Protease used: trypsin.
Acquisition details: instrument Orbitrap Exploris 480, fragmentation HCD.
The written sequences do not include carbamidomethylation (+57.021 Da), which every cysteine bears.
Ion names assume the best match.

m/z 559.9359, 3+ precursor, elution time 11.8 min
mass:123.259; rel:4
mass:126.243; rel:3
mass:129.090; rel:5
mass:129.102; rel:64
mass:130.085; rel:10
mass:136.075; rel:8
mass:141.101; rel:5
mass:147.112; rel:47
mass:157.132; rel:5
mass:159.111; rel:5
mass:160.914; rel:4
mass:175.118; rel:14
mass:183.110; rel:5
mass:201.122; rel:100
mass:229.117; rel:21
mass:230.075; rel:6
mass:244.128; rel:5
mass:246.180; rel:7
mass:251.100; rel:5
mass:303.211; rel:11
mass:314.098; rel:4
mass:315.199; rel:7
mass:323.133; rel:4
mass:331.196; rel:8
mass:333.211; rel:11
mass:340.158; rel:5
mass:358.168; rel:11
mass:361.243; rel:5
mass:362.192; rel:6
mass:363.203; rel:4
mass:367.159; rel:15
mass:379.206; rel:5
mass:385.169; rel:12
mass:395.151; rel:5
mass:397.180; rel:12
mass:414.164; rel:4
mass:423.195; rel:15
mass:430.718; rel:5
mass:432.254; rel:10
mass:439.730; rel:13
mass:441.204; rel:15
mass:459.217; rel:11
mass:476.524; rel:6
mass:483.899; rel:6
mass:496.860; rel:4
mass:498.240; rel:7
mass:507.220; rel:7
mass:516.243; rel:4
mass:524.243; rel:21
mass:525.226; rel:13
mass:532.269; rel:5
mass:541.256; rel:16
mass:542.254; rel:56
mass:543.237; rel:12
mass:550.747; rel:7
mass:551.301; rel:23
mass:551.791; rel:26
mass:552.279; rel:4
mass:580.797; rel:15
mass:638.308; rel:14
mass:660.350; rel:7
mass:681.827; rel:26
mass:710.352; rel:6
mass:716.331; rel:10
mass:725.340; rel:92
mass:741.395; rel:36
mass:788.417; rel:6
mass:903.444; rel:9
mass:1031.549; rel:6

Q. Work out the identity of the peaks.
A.
mz,ion
175.12,y1 +R
303.21,y2 +K
432.25,y3 +E
788.42,y6 +QEV
903.44,y7 +D
1031.55,y8 +K
580.80,y9++ +E
638.31,y10++ +D
681.83,y11++ +S
725.34,y12++ +S
483.90,y12+++
229.12,b2 +DL
716.33,y12-H2O++
385.17,b4-H2O
201.12,a2

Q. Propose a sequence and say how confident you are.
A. DLSSDEKDQEVEKR - near certain